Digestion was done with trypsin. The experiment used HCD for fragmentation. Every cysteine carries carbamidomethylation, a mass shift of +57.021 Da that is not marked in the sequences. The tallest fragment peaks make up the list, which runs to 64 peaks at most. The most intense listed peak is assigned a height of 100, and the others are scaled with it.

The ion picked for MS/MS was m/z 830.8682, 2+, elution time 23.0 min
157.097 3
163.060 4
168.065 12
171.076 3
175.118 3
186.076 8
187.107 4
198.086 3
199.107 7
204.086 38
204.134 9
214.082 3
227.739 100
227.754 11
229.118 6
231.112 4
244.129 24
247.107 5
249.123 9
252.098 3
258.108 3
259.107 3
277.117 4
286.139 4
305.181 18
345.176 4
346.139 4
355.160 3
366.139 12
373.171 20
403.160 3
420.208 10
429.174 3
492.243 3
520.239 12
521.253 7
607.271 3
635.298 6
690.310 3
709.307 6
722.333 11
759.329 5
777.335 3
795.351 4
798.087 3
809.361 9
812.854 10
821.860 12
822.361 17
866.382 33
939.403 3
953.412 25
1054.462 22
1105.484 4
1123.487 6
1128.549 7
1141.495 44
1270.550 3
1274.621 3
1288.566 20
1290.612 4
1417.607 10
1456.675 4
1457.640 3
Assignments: y3 305.181, y9 866.382, y10 953.412, b7 795.351, b6-H2O 690.310, b7-H2O 777.335, precursor-H2O++ 821.860, precursor-NH3++ 822.361
Likeliest peptide: TQTVYDSDSQSGSSAK - 0.60 or something unlisted - 0.40